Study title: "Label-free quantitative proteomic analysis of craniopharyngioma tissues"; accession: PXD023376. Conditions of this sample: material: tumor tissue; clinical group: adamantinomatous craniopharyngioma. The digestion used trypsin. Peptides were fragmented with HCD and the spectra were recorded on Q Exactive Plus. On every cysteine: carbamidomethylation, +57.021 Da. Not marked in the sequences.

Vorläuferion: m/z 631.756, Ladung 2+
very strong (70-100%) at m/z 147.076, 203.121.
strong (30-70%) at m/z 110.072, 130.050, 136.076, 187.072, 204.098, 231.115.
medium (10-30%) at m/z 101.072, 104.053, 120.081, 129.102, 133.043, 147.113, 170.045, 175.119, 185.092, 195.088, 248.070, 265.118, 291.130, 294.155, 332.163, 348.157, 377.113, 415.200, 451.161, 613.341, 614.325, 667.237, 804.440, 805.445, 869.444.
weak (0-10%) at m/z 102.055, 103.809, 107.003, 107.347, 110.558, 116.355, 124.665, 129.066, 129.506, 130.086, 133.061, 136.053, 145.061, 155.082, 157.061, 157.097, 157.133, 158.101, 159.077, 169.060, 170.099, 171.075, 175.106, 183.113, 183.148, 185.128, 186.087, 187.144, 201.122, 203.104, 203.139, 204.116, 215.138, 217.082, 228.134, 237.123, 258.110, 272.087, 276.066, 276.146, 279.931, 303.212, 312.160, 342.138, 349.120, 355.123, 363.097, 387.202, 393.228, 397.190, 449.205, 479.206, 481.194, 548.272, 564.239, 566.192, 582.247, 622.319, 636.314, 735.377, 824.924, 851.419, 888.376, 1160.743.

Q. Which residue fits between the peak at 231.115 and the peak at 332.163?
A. Difference 101.048, in line with threonine (T) (residue mass 101.048).

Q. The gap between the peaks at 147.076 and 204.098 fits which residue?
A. That is a gap of 57.022, so it matches glycine (G) (residue mass 57.021).

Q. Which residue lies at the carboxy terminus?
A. Glutamine [Q].

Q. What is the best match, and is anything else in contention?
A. MVTTYTDCSGQ, 99%

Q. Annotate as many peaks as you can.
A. Q immonium 101.072 | M immonium 104.053 | y1-H2O 129.066 | y1-NH3 130.050 | C(cam) immonium 133.043 | Y immonium 136.076 | int SG 145.061 | y1 147.076 | int TT-CO 175.106 | int VT-H2O 183.113 | int TT-H2O 185.092 | y2-H2O 186.087 | y2-NH3 187.072 | int VT 201.122 | int TT 203.104 | a2 203.121 | y2 204.098 | int TD 217.082 | b2 231.115 | int TY-CO 237.123 | int CS 248.070 | int TY 265.118 | int DC 276.066 | y3 291.130 | b3 332.163 | int DCS 363.097 | int TDC 377.113 | b4-H2O 415.200 | y4 451.161 | int TYTD 481.194 | y5 566.192 | y6 667.237